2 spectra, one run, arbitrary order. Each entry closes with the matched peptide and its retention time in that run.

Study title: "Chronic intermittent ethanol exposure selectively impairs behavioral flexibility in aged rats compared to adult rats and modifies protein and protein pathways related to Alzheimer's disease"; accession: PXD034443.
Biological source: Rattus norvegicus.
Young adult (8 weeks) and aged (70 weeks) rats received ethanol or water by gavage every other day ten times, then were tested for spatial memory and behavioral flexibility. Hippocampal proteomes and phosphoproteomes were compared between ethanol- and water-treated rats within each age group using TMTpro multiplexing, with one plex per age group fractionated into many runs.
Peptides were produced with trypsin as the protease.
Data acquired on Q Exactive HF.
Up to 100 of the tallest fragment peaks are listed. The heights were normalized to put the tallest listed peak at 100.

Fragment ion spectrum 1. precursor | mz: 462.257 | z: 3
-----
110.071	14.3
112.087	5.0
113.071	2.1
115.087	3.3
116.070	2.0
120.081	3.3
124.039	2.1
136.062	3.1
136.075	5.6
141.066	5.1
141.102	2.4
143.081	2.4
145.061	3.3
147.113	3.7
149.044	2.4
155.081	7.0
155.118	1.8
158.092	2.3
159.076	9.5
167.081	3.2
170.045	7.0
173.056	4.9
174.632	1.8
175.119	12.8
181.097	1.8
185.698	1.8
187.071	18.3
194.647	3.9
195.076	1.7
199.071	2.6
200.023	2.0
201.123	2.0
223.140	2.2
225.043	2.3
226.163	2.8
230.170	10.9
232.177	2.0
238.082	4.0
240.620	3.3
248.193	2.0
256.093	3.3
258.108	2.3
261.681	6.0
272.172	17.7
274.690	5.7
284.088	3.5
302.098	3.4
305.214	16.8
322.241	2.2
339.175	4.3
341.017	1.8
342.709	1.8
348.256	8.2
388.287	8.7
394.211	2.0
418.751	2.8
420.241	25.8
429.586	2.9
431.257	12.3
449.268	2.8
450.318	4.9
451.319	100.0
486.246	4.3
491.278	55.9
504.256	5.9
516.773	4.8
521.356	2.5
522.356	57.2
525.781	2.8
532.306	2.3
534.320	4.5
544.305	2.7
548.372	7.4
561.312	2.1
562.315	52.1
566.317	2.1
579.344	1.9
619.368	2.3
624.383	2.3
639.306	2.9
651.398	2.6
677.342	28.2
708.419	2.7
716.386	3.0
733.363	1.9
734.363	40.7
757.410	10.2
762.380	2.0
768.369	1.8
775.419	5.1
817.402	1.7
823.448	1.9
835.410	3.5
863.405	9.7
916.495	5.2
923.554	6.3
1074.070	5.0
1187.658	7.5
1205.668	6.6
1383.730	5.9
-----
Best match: (tmtpro)-DAADGEAK(tmtpro)
Confidence: near certain
Labelled peaks:
451.319: y(1)
522.356: y(2)
491.278: b(2)
562.315: b(3)
734.363: b(5)
677.342: b(4)
420.241: b(1)
187.071: int(AD)
305.214: whole tag
863.405: b(6)
159.076: int(AD-CO)
261.681: y(2) 2+
173.056: int(DG)
534.320: a(3)
835.410: a(6)
284.088: int(DGE-H2O)
302.098: int(DGE)
145.061: int(DG-CO)
115.087: int(AA-CO)
226.163: y(1) 2+
708.419: y(4)
544.305: b(3)-H2O
651.398: y(3)
143.081: int(AA)
258.108: int(AAD)
823.448: y(5)
Recorded at 33.6 min

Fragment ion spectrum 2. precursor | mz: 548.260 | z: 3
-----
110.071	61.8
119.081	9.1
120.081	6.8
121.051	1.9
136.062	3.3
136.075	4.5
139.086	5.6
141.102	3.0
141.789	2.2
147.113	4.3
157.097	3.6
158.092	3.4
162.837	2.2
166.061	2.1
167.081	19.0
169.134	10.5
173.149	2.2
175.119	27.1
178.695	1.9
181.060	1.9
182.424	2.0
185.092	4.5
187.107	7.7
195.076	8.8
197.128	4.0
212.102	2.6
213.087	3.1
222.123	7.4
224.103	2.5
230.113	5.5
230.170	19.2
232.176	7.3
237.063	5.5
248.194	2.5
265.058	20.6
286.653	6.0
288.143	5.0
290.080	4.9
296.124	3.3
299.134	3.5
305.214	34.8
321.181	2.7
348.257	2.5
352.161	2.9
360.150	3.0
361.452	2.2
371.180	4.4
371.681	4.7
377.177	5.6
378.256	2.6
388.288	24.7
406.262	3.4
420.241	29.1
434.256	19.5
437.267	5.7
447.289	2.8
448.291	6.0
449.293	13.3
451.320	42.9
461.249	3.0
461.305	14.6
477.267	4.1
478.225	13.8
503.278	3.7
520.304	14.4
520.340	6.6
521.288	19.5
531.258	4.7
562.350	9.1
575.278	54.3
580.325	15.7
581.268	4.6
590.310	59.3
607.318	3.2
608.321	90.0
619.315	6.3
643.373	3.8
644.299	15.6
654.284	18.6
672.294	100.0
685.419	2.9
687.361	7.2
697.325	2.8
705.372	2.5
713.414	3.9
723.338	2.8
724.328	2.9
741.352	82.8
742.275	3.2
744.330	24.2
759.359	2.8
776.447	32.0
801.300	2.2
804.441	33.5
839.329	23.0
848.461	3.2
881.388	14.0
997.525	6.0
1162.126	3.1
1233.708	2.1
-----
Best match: (tmtpro)-ESSPVPS(ph)PTSDR
Confidence: near certain
Labelled peaks:
608.321: b(3)
741.352: y(7)-H3PO4
590.310: b(3)-H2O
575.278: y(5)
305.214: whole tag
804.441: b(5)
776.447: a(5)
175.119: y(1)
839.329: y(7)
265.058: int(PS(ph))
521.288: b(2)
434.256: b(1)
167.081: int(SP-H2O)
580.325: a(3)
644.299: y(6)-H3PO4
478.225: y(4)
169.134: int(PV-CO)
687.361: b(4)-H2O
377.177: y(3)
237.063: int(PS(ph)-CO)
288.143: y(5) 2+
185.092: int(SP)
371.180: y(7)-H3PO4 2+
197.128: int(PV)
503.278: b(2)-H2O
157.097: int(SP-CO)
158.092: y(1)-NH3
406.262: a(1)
742.275: y(6)
360.150: y(3)-NH3
705.372: b(4)
Recorded at 51.5 min